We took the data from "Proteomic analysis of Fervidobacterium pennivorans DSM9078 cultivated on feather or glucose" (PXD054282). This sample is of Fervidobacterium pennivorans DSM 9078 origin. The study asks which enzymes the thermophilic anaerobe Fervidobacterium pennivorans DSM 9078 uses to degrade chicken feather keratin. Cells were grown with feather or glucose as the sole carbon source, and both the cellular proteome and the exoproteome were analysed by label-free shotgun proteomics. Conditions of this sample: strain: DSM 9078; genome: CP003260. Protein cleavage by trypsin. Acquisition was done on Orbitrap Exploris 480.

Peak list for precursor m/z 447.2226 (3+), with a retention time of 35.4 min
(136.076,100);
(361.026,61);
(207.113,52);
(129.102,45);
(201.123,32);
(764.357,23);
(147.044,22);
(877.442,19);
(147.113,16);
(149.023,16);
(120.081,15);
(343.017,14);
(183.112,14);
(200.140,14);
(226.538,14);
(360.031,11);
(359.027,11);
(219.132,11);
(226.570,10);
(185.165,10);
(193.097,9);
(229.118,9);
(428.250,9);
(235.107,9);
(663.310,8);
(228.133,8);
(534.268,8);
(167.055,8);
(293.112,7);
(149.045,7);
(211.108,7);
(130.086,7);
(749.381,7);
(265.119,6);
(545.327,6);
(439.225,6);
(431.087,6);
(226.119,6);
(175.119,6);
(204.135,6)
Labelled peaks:
- 147.113: y1
- 534.268: y4
- 663.310: y5
- 764.357: y6
- 877.442: y7
- 439.225: y7++
- 235.107: b2
- 129.102: y1-H2O
- 130.086: y1-NH3
- 207.113: a2
- 136.076: imm(Y)
Ranked matches:
1) AYEVLTEHYSK 0.99
Modified residues: none | Bonds covered: 6 of 10 | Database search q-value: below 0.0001 | Species: Fervidobacterium pennivorans